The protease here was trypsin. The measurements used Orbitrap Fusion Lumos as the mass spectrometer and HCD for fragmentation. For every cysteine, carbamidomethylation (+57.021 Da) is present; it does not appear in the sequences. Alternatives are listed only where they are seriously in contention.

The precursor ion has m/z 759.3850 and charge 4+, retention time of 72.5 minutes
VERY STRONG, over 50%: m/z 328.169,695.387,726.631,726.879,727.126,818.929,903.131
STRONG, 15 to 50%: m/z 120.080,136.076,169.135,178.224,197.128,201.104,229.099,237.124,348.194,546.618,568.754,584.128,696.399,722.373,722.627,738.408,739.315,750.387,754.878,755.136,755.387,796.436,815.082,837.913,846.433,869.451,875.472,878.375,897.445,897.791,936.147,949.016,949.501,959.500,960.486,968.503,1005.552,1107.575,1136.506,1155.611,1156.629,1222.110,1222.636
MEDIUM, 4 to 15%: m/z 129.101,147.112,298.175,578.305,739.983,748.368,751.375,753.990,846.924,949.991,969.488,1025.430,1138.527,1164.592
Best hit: MPVTYDNGFLFIHTDKPVYTPHQSVK
How sure: near certain
Mods: none | Explained intensity: 56% | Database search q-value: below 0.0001 | Residues whose order the peaks leave open: T14-K16, P17-V18, P21-V25
Fragment annotation: 120.08 imm F; 129.10 y1-H2O; 136.08 imm Y; 147.11 y1; 169.14 internal PV-CO; 197.13 internal PV; 201.10 a2; 229.10 b2; 298.18 internal PVT; 328.17 b3; 348.19 y6^2; 578.31 y10^2; 695.39 y6; 750.39 y13^2; 754.88 parent-H2O^4; 755.14 parent-NH3^4; 755.39 parent-NH3^4 iso1; 796.44 y7; 815.08 y21^3; 818.93 y14^2; 869.45 y22^3; 875.47 y15^2; 878.38 b8; 903.13 y23^3; 936.15 y24^3; 949.02 y16^2; 959.50 y8; 968.50 y25^3; 1005.55 y17^2; 1025.43 b9; 1107.58 y19^2; 1138.53 b10; 1155.61 y10; 1164.59 y20^2; 1222.11 y21^2